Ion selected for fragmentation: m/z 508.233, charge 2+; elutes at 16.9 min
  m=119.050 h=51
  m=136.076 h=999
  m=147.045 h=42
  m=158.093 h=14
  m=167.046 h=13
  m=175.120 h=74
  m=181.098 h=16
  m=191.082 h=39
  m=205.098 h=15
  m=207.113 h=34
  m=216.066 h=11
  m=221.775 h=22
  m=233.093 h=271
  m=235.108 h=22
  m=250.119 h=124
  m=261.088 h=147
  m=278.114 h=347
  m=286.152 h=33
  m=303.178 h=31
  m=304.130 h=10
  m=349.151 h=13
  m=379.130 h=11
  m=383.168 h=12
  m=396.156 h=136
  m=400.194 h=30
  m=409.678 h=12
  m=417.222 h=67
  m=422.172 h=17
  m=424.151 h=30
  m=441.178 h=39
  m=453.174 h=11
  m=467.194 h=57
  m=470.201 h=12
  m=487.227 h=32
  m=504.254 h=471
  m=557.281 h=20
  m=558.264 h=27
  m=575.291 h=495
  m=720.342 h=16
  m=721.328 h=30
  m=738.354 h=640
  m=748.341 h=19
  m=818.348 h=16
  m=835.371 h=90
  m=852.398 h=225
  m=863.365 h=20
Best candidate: YNYASNQR - 99%
Chemical formula: C43H62N14O15; Cleavages seen: 7 of 7; Observed mass: 1014.451 Da; Order not fixed by the main ion series: none
Peaks accounted for:
  136.076 imm. Y
  738.354 y6
  575.291 y5
  504.254 y4
  278.114 b2
  852.398 y7
  261.088 b2-NH3
  250.119 a2
  835.371 y7-NH3
  175.120 y1
  417.222 y3
  441.178 b3
  207.113 internal YA-CO
  286.152 y2-NH3
  487.227 y4-NH3
  303.178 y2
  400.194 y3-NH3
  424.151 b3-NH3
  721.328 y6-NH3
  558.264 y5-NH3
  235.108 internal YA
  557.281 y5-H2O
  720.342 y6-H2O
  158.093 y1-NH3
  349.151 internal NYA

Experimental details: Derived from Homo sapiens. Sample conditions: material: bladder tissue; method: LC-MS/MS, Q Exactive HF. The fragments were produced by HCD.